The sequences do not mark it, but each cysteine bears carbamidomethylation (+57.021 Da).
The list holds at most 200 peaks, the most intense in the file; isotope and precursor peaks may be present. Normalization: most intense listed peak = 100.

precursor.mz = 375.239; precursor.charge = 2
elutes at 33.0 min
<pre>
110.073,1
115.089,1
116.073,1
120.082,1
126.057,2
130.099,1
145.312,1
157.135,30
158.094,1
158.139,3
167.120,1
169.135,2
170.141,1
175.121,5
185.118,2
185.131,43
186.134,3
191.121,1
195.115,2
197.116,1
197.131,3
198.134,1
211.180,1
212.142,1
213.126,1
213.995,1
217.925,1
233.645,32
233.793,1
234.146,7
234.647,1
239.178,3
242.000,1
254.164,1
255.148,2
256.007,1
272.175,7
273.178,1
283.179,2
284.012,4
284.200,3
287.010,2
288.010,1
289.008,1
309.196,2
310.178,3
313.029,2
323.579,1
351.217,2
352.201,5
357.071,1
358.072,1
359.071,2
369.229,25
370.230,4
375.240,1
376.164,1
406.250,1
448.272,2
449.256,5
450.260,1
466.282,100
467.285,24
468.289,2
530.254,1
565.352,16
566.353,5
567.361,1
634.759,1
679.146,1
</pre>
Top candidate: ALVPPPR [99%]
Theoretical neutral mass: 748.4596 Da | Species: Homo sapiens | Neutral mass: 748.463 Da
Peak labels:
m/z 157.14: a2
m/z 158.09: y1-17
m/z 158.14: a2+i
m/z 167.12: b2-18
m/z 169.14: VP-28 internal
m/z 175.12: y1
m/z 185.13: b2
m/z 186.13: b2+i
m/z 195.12: PP internal
m/z 197.13: VP internal
m/z 198.13: VP internal+i
m/z 233.65: y4(2+)
m/z 234.15: y4(2+)+i
m/z 234.65: y4(2+)+2i
m/z 254.16: y2-18
m/z 255.15: y2-17
m/z 272.18: y2
m/z 273.18: y2+i
m/z 283.18: y5(2+)
m/z 284.20: b3
m/z 351.22: y3-18
m/z 352.20: y3-17
m/z 369.23: y3
m/z 370.23: y3+i
m/z 375.24: precursor(2+)
m/z 448.27: y4-18
m/z 449.26: y4-17
m/z 450.26: y4-17+i
m/z 466.28: y4
m/z 467.29: y4+i
m/z 468.29: y4+2i
m/z 565.35: y5
m/z 566.35: y5+i
m/z 567.36: y5+2i

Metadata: The origin of the sample is Homo sapiens. The digesting enzyme was trypsin. Fragmentation type: HCD.